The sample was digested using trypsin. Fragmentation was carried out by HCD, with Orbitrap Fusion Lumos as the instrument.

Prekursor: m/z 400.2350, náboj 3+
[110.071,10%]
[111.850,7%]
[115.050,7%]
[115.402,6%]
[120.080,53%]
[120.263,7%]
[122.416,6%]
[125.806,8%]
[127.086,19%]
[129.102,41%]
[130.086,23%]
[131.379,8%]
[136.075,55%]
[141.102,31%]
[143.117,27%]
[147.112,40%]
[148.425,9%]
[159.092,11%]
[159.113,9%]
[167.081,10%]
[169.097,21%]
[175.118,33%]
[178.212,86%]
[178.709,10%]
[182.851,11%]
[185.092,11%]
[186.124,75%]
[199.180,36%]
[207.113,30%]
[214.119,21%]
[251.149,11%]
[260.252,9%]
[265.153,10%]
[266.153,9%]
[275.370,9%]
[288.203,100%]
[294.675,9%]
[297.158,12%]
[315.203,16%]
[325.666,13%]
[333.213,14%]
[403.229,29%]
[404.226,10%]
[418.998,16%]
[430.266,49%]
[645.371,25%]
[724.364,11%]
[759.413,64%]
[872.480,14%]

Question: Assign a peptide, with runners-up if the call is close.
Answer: NVLINK[+114.0429]DIR (very high, 99%)

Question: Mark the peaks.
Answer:
175.118 → y1
186.124 → a2
214.119 → b2
288.203 → y2
403.229 → y3
645.371 → y4
759.413 → y5
872.480 → y6

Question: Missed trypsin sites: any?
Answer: Missed sites: 0.

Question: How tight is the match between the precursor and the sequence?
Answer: The m/z calculates to 400.2349, so the error is +0.2 ppm.